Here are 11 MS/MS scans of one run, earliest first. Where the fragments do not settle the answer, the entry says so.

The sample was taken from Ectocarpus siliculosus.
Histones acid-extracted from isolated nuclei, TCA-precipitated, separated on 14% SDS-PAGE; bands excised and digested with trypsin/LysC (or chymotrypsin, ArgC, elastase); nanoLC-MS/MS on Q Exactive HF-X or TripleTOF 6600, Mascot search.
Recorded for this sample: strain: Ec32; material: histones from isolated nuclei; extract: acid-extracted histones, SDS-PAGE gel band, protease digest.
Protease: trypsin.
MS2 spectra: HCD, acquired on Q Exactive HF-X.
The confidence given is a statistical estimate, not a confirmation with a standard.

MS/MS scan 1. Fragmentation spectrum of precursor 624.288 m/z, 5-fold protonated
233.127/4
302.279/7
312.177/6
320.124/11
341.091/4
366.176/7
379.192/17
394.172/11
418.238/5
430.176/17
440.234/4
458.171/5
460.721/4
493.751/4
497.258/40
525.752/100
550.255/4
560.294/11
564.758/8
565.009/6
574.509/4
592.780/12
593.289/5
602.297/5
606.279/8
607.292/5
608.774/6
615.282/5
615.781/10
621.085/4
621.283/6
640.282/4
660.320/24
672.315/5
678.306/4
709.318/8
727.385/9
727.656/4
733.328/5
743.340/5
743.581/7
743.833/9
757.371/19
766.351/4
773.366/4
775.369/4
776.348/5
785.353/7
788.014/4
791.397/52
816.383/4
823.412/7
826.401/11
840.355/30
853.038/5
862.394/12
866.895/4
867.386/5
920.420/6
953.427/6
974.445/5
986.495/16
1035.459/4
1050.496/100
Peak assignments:
312.177  y2
440.234  y3
497.258  y4
660.320  y5
757.371  y6
379.192  y6 2+
460.721  y7 2+
1035.459  y8
785.353  y12 2+
866.895  y13 2+
853.038  y21 3+
320.124  b3
862.394  b8
733.328  b19 3+
776.348  y12-H2O 2+
766.351  b14-NH3 2+
Interpretation: FGDLKGEDSHGNKYYENKDYPYGQHR, 90%
Calculated mass: 3116.4013 Da

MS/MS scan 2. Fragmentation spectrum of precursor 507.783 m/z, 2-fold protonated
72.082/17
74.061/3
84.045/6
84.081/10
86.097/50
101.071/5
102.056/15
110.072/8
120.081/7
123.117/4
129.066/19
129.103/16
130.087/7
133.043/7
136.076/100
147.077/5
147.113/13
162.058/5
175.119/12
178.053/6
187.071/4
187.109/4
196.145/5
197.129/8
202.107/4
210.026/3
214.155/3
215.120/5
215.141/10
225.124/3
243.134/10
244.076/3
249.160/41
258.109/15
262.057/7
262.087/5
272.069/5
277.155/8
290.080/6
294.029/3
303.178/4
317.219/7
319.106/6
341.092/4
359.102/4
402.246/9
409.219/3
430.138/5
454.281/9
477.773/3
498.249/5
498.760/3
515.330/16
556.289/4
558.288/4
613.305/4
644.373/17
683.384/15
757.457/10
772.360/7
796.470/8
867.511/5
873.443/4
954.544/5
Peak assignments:
175.119  y1
303.178  y2
402.246  y3
515.330  y4
644.373  y5
757.457  y6
129.066  b2
258.109  b3
101.071  a2
72.082  imm. V
84.045  imm. E-H2O
86.097  imm. L/I
102.056  imm. E
Interpretation: AGELEIVQR, 99%
Calculated mass: 1013.5506 Da
Likely interfering peptide: YLEC(cam)SALTQHGLK [z=3] - y1 147.113, b2 277.155, y3 317.219, y4 454.281, y6 683.384, y7 796.470, y8 867.511, y9 954.544

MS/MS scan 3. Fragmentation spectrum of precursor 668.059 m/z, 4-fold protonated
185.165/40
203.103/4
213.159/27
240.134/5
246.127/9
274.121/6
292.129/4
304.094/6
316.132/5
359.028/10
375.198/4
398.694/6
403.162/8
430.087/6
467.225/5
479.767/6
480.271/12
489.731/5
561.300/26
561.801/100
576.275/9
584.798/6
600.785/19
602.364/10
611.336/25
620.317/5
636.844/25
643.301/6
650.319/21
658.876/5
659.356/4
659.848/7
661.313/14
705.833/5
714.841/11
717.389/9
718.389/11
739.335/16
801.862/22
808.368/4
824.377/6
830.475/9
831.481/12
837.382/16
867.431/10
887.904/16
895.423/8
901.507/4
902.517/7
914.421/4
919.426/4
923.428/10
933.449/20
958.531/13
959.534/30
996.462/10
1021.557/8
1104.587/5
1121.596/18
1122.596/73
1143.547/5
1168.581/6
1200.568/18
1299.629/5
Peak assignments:
576.275  y5
739.335  y6
867.431  y7
1143.547  y9
1200.568  y10
600.785  y10 2+
1299.629  y11
650.319  y11 2+
801.862  y13 2+
887.904  y15 2+
923.428  y16 2+
203.103  b2
661.313  b6
824.377  b7
895.423  b8
996.462  b9
837.382  b15 2+
914.421  y16-H2O 2+
643.301  b6-H2O
489.731  b9-H2O 2+
403.162  int(C(cam)E(me)V)
Interpretation: TTKDNTYATAC(cam)E(me)VGFEKYNTADR, 99%
Calculated mass: 2668.2075 Da
Likely interfering peptide: IVYGALDKVAER [z=2] - b2 213.159, y3 375.198, y5 602.364, y6 717.389, y7 830.475, y8 901.507, y9 958.531, y10 1121.596

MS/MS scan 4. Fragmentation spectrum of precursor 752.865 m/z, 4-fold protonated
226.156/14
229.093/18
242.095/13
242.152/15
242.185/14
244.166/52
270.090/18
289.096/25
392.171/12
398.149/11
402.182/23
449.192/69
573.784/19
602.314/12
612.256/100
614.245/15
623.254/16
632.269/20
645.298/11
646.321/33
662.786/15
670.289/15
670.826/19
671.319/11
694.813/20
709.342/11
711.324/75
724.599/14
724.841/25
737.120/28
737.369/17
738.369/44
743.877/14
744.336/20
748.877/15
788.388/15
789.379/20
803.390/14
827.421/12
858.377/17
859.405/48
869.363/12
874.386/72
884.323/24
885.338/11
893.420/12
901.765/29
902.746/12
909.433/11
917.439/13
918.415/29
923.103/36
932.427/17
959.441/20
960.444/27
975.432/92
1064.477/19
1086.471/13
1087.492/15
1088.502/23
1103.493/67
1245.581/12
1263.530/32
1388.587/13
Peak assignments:
244.166  y2
602.314  y5
788.388  y6
1064.477  y8
646.321  y10 2+
923.103  y22 3+
724.599  y23 4+
242.185  b2
645.298  b10 2+
859.405  b14 2+
226.156  y2-H2O
918.415  y7-NH3
1245.581  b20-H2O 2+
Interpretation: IKAFDRHC(cam)NM(ox)VLTDVKEM(ox)WTEQPK, 90%
Calculated mass: 3007.4354 Da

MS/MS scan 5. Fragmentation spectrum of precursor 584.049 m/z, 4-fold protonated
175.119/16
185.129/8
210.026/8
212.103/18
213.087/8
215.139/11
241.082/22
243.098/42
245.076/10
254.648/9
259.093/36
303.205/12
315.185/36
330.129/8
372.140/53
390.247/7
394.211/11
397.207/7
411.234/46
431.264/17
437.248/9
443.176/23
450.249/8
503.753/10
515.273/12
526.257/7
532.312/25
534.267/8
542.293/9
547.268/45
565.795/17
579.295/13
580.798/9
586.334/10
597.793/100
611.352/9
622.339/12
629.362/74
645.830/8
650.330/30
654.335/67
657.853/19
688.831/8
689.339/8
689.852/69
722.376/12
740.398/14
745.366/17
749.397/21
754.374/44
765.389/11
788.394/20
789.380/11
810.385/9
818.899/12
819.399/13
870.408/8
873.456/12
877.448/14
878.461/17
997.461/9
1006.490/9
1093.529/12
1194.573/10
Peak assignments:
303.205  y3
431.264  y5
532.312  y6
629.362  y7
315.185  y7 2+
534.267  y21 4+
411.234  b4
254.648  b5 2+
765.389  b8
788.394  b15 2+
611.352  y7-H2O
740.398  y8-H2O
394.211  b4-NH3
443.176  int(DEPT)
Interpretation: KAPNPAADIKGYSFDEPTGAGVK, 90%
Calculated mass: 2332.1699 Da

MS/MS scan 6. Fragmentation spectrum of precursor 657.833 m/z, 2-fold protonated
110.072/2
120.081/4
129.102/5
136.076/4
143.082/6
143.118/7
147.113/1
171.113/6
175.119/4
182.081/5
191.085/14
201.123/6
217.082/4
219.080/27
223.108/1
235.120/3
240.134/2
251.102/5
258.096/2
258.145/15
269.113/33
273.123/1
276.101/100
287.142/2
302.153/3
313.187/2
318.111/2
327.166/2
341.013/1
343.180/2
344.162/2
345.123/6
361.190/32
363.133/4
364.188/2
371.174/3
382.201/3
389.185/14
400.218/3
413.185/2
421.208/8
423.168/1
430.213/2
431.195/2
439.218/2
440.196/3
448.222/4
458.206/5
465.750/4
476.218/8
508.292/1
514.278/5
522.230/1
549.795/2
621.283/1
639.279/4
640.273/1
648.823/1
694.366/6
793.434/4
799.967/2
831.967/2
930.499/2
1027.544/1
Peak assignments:
175.119  y1
508.292  y4
694.366  y5
793.434  y6
930.499  y7
465.750  y7 2+
1027.544  y8
514.278  y8 2+
549.795  y9 2+
217.082  b2
522.230  b5
648.823  precursor-H2O 2+
110.072  imm. H
136.076  imm. Y
Interpretation: TDAPHVWYLGR, 90%
Calculated mass: 1313.6517 Da

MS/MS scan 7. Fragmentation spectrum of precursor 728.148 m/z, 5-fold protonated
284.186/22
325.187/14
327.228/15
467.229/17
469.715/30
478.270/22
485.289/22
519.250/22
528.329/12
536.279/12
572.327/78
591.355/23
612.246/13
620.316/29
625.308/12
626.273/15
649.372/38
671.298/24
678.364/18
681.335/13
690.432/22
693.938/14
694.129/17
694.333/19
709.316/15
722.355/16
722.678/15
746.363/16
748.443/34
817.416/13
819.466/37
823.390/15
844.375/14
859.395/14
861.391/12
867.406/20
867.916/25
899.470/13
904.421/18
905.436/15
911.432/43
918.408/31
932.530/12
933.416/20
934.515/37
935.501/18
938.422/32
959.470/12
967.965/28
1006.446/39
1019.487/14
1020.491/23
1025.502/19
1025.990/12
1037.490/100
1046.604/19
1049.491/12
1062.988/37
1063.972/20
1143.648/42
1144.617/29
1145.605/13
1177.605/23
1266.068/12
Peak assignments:
536.279  y4
649.372  y5
325.187  y5 2+
748.443  y6
934.515  y7
1177.605  y9
1025.990  y15 2+
959.470  b9
519.250  y4-NH3
933.416  b17-H2O 2+
Interpretation: TAPSDSRFPTVNQANHC(cam)WNLYNEWVLC(cam)TKK, 60% or another sequence or form, 40%
Likely interfering peptide: AKHDEIEDVPNLEVLALM(ox)K [z=3] - y4 478.270, y5 591.355, y7 819.466, b8 938.422, b9 1037.490, y10 1143.648

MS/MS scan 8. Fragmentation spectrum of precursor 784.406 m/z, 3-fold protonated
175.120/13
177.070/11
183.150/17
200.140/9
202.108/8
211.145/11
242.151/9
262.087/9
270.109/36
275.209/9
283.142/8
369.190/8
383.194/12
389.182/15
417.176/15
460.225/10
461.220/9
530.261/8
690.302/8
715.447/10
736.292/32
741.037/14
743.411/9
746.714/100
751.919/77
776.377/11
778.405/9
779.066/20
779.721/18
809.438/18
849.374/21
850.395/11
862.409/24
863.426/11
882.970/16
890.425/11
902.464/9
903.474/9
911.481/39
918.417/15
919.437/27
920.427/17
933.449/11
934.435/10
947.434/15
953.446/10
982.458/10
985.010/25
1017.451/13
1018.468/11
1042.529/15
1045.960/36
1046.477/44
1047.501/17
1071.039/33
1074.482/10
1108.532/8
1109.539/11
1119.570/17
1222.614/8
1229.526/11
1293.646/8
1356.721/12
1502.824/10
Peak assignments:
275.209  y2
1502.824  y13
751.919  y13 2+
809.438  y14 2+
882.970  y15 2+
911.481  y16 2+
985.010  y17 2+
1042.529  y18 2+
1071.039  y19 2+
1119.570  y20 2+
746.714  y20 3+
211.145  b2
383.194  b4
530.261  b5
849.374  b8
743.411  y13-NH3 2+
902.464  y16-H2O 2+
183.150  a2
778.405  precursor-H2O 3+
270.109  int(PGD)
417.176  int(PGDF)
Interpretation: IPGDFGFDPSNLYSRPELAKK, 90%
Calculated mass: 2350.1957 Da

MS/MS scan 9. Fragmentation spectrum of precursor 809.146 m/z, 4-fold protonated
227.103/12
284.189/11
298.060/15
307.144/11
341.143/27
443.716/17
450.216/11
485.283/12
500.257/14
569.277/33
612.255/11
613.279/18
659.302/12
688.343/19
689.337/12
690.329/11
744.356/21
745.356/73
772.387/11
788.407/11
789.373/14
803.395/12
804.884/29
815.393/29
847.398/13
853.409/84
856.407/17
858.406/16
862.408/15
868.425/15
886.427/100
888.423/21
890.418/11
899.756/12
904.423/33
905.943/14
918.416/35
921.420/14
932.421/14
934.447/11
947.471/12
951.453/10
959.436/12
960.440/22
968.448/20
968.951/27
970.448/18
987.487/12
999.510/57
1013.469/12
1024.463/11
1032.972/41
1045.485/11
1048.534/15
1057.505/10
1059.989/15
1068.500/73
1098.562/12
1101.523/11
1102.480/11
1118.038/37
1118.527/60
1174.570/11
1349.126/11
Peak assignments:
450.216  y4
613.279  y5
307.144  y5 2+
856.407  y8
970.448  y9
847.398  y14 2+
904.423  y15 2+
968.448  y16 2+
1032.972  y17 2+
1068.500  y18 2+
1118.038  y19 2+
1174.570  y20 2+
744.356  b8
815.393  b9
886.427  b10
443.716  b10 2+
999.510  b11
500.257  b11 2+
1098.562  b12
959.436  y16-H2O 2+
1024.463  y17-NH3 2+
1059.989  y18-NH3 2+
868.425  b10-H2O
804.884  precursor-NH3 4+
968.951  y16 2+ iso1
Interpretation: GAVDKGDTAAIVAEQNC(cam)FRLFNSGVYSTDK, 90%
Calculated mass: 3232.5459 Da

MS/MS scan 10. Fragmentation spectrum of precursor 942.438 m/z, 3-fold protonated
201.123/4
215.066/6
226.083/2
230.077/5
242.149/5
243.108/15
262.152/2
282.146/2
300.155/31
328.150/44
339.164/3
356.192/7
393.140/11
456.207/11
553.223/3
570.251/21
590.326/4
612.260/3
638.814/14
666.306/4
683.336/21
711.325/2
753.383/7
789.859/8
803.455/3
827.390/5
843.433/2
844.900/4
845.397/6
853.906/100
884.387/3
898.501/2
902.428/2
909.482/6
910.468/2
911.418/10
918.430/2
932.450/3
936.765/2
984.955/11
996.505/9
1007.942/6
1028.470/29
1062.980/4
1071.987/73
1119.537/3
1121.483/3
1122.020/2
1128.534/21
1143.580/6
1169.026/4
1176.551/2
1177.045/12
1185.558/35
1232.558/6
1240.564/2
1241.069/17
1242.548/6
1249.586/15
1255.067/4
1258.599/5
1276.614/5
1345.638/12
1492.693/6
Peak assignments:
803.455  y6
1276.614  y10
638.814  y10 2+
853.906  y14 2+
911.418  y15 2+
984.955  y16 2+
1028.470  y17 2+
1071.987  y18 2+
1128.534  y19 2+
1185.558  y20 2+
1249.586  y21 2+
215.066  b2
328.150  b3
456.207  b4
570.251  b5
683.336  b6
844.900  y14-H2O 2+
845.397  y14-NH3 2+
1062.980  y18-H2O 2+
1176.551  y20-H2O 2+
1177.045  y20-NH3 2+
1240.564  y21-H2O 2+
1241.069  y21-NH3 2+
553.223  b5-NH3
666.306  b6-NH3
300.155  a3
936.765  precursor-NH3 3+
201.123  int(LS)
242.149  int(IQ)
243.108  int(QN)
356.192  int(IQN)
Interpretation: (ac)-GDIQNLSSFDPFADSQEERRDQTK, 90%
Calculated mass: 2824.2900 Da
Likely interfering peptide: NDYFSDFSGVYSQISR [z=2] - b2 230.077, y2 262.152, b3 393.140, y5 590.326, y6 753.383, y8 909.482, y9 996.505, y10 1143.580, y11 1258.599, y12 1345.638

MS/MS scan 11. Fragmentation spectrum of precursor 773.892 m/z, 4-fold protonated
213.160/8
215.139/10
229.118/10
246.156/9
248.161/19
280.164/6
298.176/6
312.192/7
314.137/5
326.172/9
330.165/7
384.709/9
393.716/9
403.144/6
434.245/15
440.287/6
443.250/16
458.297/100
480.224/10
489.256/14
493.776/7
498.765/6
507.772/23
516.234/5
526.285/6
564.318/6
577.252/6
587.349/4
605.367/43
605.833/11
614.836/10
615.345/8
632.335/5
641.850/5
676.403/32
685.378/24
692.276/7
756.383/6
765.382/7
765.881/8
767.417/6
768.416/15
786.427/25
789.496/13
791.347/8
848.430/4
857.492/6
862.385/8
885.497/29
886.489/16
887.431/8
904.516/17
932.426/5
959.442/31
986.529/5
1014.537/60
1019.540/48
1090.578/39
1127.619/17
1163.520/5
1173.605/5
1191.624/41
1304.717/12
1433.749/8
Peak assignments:
246.156  y2
577.252  y5
692.276  y6
791.347  y7
862.385  y8
959.442  y9
480.224  y9 2+
1163.520  y11
213.160  b2
685.378  b12-H2O 2+
Interpretation: VLVSIKQDLYDLGAPDTTGFPAVDTDDAR, 90%
Calculated mass: 3091.5350 Da
Likely interfering peptide: GRQFPVTVELTADDLAFPLTK [z=3] - y2 248.161, y4 458.297, b4 489.256, y6 676.403, b9 1014.537, y9 1019.540, y10 1090.578, b10 1127.619, y11 1191.624, y13 1433.749